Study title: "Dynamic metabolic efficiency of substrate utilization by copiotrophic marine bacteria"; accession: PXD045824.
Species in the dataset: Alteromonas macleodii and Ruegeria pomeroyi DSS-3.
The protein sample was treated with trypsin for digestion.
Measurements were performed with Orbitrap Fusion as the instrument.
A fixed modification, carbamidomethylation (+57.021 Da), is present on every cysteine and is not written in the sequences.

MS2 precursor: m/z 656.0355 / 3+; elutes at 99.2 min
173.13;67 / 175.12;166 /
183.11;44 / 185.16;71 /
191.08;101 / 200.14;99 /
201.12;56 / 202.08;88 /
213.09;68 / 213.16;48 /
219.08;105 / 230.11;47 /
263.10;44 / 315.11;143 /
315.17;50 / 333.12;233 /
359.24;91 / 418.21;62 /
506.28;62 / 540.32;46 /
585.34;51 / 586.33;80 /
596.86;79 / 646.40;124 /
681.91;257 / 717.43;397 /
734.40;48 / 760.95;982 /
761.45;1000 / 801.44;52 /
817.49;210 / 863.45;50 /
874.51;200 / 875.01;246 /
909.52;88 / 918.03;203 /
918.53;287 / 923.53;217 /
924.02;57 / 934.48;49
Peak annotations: 175.12 = y1, 359.24 = y3, 585.34 = y5, 923.53 = y8, 540.32 = y9(2+), 596.86 = y10(2+), 646.40 = y11(2+), 681.91 = y12(2+), 717.43 = y13(2+), 760.95 = y14(2+), 817.49 = y15(2+), 874.51 = y16(2+), 918.03 = y17(2+), 219.08 = b2, 333.12 = b3, 909.52 = y17-NH3(2+), 315.11 = b3-H2O, 191.08 = a2, 173.13 = internal LS-CO, 183.11 = internal LS-H2O, 185.16 = internal VI-CO, 201.12 = internal LS, 202.08 = internal SN, 213.16 = internal VI, 230.11 = internal SAA, 315.17 = internal SNL, 761.45 = y14(2+) iso1, 875.01 = y16(2+) iso1, 918.53 = y17(2+) iso1
Peptide: MSNLSAAVIRPQIPELAR
How sure: 0.50
Next best: MSNLSAAVIRPQLPELAR (0.50)
Mass alone cannot separate the I and L versions.
Measured neutral mass: 1965.085 Da